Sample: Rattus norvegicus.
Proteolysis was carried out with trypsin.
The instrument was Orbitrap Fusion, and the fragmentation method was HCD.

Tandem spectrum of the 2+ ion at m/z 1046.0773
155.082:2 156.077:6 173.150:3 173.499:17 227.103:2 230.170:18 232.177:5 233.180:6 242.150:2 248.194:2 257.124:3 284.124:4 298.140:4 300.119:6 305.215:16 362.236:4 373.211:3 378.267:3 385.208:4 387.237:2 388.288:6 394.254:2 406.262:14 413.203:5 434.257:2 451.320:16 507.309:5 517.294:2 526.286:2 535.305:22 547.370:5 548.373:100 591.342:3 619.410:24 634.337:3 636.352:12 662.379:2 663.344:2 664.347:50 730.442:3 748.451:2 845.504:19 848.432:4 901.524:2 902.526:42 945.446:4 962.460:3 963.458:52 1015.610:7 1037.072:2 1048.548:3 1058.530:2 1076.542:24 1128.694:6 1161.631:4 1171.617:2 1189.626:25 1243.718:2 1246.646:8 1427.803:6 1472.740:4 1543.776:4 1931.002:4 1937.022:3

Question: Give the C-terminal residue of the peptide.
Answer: The residue is lysine (K).

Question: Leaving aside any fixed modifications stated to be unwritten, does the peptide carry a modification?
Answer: Yes, specifically a TMTpro tag on the N-terminus and a TMTpro tag on K14.

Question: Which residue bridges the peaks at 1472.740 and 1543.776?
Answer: Spacing 71.036 -> alanine (A), residue mass 71.037.

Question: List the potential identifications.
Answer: [TMTpro]-TEEPSDLIGPEAPK[TMTpro]
Match confidence: high

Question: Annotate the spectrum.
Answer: 451.32 = y1 | 548.37 = y2 | 619.41 = y3 | 748.45 = y4 | 845.50 = y5 | 902.53 = y6 | 1015.61 = y7 | 1128.69 = y8 | 1243.72 = y9 | 1427.80 = y11 | 406.26 = b1 | 535.31 = b2 | 664.35 = b3 | 848.43 = b5 | 963.46 = b6 | 1076.54 = b7 | 1189.63 = b8 | 1246.65 = b9 | 1472.74 = b11 | 1543.78 = b12 | 730.44 = y4-H2O | 517.29 = b2-H2O | 945.45 = b6-H2O | 1058.53 = b7-H2O | 1171.62 = b8-H2O | 378.27 = a1 | 507.31 = a2 | 636.35 = a3 | 1048.55 = a7 | 1161.63 = a8 | 1037.07 = parent-H2O++ | 155.08 = internal GP | 227.10 = internal EP | 284.12 = internal GPE | 298.14 = internal PEA | 300.12 = internal PSD | 413.20 = internal PSDL | 526.29 = internal PSDLI | 305.22 = tag ion

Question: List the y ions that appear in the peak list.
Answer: y1, y2, y3, y4, y5, y6, y7, y8, y9 and y11.

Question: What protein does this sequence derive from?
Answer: NF-kappa-B-activating protein (Nkap, Q4V7C9), residues 284 to 297.